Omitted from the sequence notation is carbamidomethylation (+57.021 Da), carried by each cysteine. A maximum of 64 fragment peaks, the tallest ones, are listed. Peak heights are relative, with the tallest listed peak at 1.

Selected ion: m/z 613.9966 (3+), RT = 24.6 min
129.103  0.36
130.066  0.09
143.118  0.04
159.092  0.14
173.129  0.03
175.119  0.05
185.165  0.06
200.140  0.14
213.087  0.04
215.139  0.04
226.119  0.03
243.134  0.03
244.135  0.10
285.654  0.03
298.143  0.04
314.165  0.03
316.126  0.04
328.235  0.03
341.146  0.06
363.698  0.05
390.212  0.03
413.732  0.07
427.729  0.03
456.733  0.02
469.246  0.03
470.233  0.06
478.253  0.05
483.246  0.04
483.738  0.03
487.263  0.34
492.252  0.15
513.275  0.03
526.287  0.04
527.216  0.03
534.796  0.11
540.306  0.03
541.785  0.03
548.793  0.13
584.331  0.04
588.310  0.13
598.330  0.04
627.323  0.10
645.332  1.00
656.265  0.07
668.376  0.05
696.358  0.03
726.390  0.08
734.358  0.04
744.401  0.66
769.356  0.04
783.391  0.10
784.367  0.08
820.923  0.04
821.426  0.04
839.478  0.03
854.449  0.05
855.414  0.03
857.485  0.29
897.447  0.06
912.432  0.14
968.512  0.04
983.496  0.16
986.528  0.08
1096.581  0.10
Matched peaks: 175.12 y1 +R, 390.21 y3 +QS, 487.26 y4 +P, 244.14 y4++, 588.31 y5 +T, 645.33 y6 +G, 744.40 y7 +V, 857.49 y8 +I, 986.53 y9 +E, 820.92 y14++, 200.14 b2 +AK, 328.24 b3 +K, 668.38 b6 +PDQ, 854.45 b7 +W, 427.73 b7++, 983.50 b8 +E, 492.25 b8++, 1096.58 b9 +I, 548.79 b9++, 598.33 b10++ +V, 469.25 y4-H2O, 470.23 y4-NH3, 285.65 y5-H2O++, 627.32 y6-H2O, 314.17 y6-H2O++, 726.39 y7-H2O, 363.70 y7-H2O++, 839.48 y8-H2O, 968.51 y9-H2O, 483.25 b8-H2O++, 483.74 b8-NH3++, 213.09 internal PD, 215.14 internal EI-CO, 226.12 internal PQ, 243.13 internal EI, 316.13 internal WE, 341.15 internal PDQ, 656.27 internal PDQWE, 769.36 internal PDQWEI, 159.09 imm W, 821.43 y14++ isotope
Top hit: AKKPDQWEIVGTPQSR
Certainty: firm
Could also be: -
Molecular formula: C81H130N24O25; Monoisotopic mass: 1838.9639 Da; Share of listed intensity explained: 75%; Taxon: Photorhabdus laumondii; Neutral mass: 1838.968 Da

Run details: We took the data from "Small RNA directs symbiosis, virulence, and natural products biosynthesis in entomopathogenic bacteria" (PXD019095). In terms of species, the sample is from Photorhabdus laumondii. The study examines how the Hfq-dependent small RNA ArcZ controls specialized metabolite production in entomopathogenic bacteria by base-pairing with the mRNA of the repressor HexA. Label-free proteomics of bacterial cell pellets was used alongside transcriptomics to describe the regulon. Digested with trypsin. The instrument was Q Exactive.